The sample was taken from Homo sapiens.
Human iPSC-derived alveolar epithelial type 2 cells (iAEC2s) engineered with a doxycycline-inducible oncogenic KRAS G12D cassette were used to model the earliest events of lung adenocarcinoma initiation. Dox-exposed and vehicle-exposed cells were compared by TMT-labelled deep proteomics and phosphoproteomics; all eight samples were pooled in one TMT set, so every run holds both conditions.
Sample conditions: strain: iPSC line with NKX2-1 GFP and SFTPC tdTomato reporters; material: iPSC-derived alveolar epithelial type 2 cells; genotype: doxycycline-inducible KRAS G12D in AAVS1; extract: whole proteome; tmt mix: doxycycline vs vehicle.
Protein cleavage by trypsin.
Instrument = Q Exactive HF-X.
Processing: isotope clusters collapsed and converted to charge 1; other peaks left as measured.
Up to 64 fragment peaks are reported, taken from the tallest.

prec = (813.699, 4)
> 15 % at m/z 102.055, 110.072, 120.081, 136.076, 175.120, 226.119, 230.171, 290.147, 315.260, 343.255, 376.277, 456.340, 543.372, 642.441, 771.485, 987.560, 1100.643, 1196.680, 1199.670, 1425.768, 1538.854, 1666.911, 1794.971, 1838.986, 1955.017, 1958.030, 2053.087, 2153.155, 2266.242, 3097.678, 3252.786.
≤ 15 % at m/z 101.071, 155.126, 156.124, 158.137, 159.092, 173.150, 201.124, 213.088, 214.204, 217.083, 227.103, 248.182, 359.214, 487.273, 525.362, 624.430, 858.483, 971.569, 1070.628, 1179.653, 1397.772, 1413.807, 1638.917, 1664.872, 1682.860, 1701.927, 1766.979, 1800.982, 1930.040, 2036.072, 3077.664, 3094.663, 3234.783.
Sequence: (+229.16)-LISVETDIVVDHYK(+229.16)EEK(+229.16)FEDR
Chance of being right: 99%
Other possibilities: none
Elemental formula: C138[13C]12H238N31[15N]3O45 | Calculated monoisotopic mass: 3250.7694 Da | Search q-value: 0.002 | Protein match: Heat shock protein 75 kDa, mitochondrial (TRAP1, Q12931) | Position in protein: 547-567 | Precursor neutral mass: 3250.767 Da | Stretches of unproven order: T6-D7, V10-D11, K14-E19
Annotation: 102.06 is imm. E, 110.07 is imm. H, 120.08 is imm. F, 136.08 is imm. Y, 175.12 is y1, 201.12 is int(IS), 217.08 is int(TD), 230.17 is intact tag, 290.15 is y2, 315.26 is a1, 343.26 is b1, 456.34 is b2, 525.36 is b3-H2O, 543.37 is b3, 624.43 is b4-H2O, 642.44 is b4, 771.49 is b5, 987.56 is b7, 1100.64 is b8, 1413.81 is b11, 1538.85 is y8, 1701.93 is y9, 1838.99 is y10, 2036.07 is y12-NH3, 2053.09 is y12, 3077.66 is b20